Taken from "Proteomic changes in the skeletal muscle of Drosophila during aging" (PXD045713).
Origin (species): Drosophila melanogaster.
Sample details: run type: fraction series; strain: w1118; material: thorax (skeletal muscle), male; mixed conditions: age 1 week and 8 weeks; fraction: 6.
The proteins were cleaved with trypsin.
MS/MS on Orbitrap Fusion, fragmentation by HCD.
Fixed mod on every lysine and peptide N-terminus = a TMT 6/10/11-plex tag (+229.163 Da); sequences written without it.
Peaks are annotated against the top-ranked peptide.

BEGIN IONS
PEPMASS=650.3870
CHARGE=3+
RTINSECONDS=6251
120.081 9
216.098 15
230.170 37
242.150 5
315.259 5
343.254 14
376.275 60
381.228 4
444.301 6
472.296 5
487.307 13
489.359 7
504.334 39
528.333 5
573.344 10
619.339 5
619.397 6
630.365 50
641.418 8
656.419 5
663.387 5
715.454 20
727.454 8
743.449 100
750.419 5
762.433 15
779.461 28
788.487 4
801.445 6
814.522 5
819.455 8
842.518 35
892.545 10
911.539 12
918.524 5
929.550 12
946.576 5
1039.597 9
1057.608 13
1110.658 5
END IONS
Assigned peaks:
mz,ion
376.28,y1
504.33,y2
779.46,y4
892.55,y5
343.25,b1
444.30,b2
573.34,b3
630.37,b4
743.45,b5
842.52,b6
929.55,b7
1057.61,b8
487.31,y2-17
762.43,y4-17
911.54,b7-18
1039.60,b8-18
315.26,a1
715.45,a5
814.52,a6
216.10,int(SQ)
242.15,int(QL)
120.08,Imm-F
230.17,intact tag
Call: LTEGLVSQLQFQK
Est. probability: 0.99
Also possible: none found
Calculated monoisotopic mass: 1948.1399 Da | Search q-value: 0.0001 | Protein: Probable cleavage and polyadenylation specificity factor subunit 2 (Cpsf100, Q9V3D6) | Protein positions: 619-631 | Organism: Drosophila melanogaster